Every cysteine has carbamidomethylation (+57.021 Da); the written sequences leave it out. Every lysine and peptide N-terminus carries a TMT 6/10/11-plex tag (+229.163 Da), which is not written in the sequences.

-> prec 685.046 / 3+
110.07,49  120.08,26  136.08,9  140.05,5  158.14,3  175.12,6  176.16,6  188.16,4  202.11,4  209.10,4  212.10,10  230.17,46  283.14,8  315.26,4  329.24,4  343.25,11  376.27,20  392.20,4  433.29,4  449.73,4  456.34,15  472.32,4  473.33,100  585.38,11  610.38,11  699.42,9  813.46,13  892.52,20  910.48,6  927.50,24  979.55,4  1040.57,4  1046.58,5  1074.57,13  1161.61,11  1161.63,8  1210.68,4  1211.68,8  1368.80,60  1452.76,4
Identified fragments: y2 473.33; imm H 110.07; whole tag 230.17; imm F 120.08; b6 927.50; y1 376.27; y6 892.52; b2 456.34; b5 813.46; b7 1074.57; b1 343.25; b3 585.38; b8 1161.61; y3 610.38; internal-PN 212.10; b4 699.42; internal-PNA 283.14; b6-NH3 910.48; a7 1046.58; a1 315.26; internal-AH 209.10; y7 979.55
Candidates, best first:
- ILENNNFSPNAHPK - confident, 99%
Mods: only the fixed ones
Elemental formula: C86[13C]8H147N23[15N]2O26
Explained intensity: 74%
Backbone bonds with an ion: 11 of 13
Observed mass: 2052.116 Da
Order taken from the database: P9-A11

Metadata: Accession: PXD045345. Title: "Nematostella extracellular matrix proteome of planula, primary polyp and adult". Organism: Nematostella vectensis. Sample conditions: material: decellularized mesoglea (extracellular matrix). Digestion enzyme: trypsin. Mass spectrometer used: Q Exactive.